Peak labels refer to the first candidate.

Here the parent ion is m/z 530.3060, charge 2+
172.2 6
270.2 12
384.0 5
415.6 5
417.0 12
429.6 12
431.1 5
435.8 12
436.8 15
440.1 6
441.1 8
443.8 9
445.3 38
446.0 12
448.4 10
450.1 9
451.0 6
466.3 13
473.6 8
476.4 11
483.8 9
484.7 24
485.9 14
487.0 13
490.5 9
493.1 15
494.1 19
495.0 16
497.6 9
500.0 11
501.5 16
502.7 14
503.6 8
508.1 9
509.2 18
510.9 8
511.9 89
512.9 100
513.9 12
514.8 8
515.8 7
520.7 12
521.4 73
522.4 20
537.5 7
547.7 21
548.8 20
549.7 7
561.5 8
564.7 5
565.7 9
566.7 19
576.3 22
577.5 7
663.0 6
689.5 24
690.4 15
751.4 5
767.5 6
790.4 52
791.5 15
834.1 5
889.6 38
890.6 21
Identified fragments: 448.4 -> y4, 576.3 -> y5 +Q, 689.5 -> y6 +L, 790.4 -> y7 +T, 889.6 -> y8 +V, 445.3 -> y8 2+, 270.2 -> b3 +AVV, 466.3 -> b5-H2O, 521.4 -> precursor-H2O 2+, 577.5 -> y5 M+1, 791.5 -> y7 M+1, 890.6 -> y8 M+1
What it could be:
1) AVVTLQETAK - near certain, 99%
Calculated mass: 1058.5972 Da; Explained intensity: 31%; Bonds covered: 5 of 9; Order not shown by the fragments: A1-V2, E7-K10

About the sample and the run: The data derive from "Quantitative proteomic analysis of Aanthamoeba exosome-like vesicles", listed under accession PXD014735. The specimen is from Acanthamoeba castellanii. Proteins were subjected to digestion with trypsin. Data were collected with CID fragmentation on LTQ Orbitrap. MS2 resolution: low (0.5 m/z tolerance).